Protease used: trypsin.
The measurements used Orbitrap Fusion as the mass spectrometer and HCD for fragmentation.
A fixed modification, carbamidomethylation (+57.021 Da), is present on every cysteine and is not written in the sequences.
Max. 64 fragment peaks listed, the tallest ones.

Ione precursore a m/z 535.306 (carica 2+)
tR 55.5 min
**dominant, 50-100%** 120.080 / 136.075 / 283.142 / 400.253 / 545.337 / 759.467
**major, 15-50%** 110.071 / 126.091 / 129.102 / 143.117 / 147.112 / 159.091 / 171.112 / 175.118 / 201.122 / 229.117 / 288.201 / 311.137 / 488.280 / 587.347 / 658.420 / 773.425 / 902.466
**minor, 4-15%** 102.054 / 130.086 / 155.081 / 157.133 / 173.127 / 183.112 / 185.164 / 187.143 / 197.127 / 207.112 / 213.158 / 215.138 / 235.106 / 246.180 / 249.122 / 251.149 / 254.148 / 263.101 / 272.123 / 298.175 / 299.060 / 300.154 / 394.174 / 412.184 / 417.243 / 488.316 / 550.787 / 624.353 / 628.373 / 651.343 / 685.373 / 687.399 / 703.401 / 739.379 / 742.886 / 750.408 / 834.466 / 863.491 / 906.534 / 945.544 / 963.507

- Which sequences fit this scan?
  YFTLGTLVR, 0.99

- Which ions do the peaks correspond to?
  175.118 is y1 | 488.316 is y4 | 545.337 is y5 | 658.420 is y6 | 759.467 is y7 | 906.534 is y8 | 311.137 is b2 | 412.184 is b3 | 394.174 is b3-H2O | 283.142 is a2 | 143.117 is int(LG-CO) | 171.112 is int(LG) | 185.164 is int(LV-CO) | 187.143 is int(TL-CO) | 197.127 is int(TL-H2O) | 213.158 is int(LV) | 215.138 is int(TL) | 249.122 is int(FT) | 120.080 is immonium F | 136.075 is immonium Y